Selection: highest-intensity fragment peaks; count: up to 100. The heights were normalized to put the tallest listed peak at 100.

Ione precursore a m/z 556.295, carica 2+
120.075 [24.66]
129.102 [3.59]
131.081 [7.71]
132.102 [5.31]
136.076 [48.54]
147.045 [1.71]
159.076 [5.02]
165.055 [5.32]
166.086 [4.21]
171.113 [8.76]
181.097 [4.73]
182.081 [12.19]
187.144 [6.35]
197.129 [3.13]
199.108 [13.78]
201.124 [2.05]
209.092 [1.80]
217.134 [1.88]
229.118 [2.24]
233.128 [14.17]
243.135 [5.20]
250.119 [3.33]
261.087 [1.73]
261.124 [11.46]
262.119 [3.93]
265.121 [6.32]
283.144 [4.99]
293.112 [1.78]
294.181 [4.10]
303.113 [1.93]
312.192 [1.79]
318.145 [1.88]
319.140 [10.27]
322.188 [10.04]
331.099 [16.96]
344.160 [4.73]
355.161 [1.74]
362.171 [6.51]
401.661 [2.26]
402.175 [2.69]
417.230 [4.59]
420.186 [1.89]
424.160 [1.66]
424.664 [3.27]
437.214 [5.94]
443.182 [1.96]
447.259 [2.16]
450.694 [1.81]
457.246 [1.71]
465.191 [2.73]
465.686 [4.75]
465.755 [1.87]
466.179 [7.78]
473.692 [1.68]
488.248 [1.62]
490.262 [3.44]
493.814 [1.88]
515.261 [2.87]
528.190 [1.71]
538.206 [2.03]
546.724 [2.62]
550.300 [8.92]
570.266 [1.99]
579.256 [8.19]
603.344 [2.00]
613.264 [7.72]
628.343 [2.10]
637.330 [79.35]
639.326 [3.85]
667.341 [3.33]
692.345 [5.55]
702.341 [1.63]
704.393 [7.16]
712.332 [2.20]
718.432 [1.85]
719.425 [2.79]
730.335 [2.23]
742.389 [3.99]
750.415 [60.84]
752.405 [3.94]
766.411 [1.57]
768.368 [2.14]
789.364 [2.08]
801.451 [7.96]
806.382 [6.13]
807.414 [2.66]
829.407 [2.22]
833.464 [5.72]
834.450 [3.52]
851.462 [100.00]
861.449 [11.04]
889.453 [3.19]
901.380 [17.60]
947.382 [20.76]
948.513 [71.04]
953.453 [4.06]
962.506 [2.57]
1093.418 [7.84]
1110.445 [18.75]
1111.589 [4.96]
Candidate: YPTISIDRF
Estimated confidence: high
Modified residues: none
Formula: C52H78N12O15
Calculated mass: 1110.5710 Da
Matched intensity: 56%
Protein match: Protein artemis (DCLRE1C, Q96SD1)
Residues: 11-19
Taxon: Homo sapiens
Measured neutral mass: 1110.575 Da
Identified fragments: 136.08 [Y immonium] | 166.09 [y1] | 171.11 [PT-CO internal] | 181.10 [PT-H2O internal] | 199.11 [PT internal] | 201.12 [IS internal] | 229.12 [ID internal] | 233.13 [a2] | 261.12 [b2] | 294.18 [PTI-H2O internal] | 312.19 [PTI internal] | 322.19 [y2] | 344.16 [b3-H2O] | 362.17 [b3] | 417.23 [y7-H2O++] | 420.19 [y3-NH3] | 437.21 [y3] | 457.25 [b4-H2O] | 465.76 [y8-H2O++] | 550.30 [y4] | 637.33 [y5] | 750.42 [y6] | 851.46 [y7] | 948.51 [y8]
Likely interfering peptide: SAFNLLM[+15.9949]HY/2 at m/z 556.27, with 159.08 [b2] | 182.08 [y1] | 319.14 [y2] | 466.18 [y3] | 579.26 [y4] | 692.35 [y5] | 806.38 [y6] | 953.45 [y7]

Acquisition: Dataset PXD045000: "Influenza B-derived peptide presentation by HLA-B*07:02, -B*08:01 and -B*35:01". Biological source: Homo sapiens. Experimental condition: strain: C1R.B*35:01; material: B-lymphoblastoid cells; genotype: transfected with HLA-B*35:01; treatment: uninfected; extract: HLA class I peptides immunopurified with W6/32 antibody; fraction: pool 6. Note that the peptides were measured with no protease digestion. Instrument of acquisition: Q Exactive.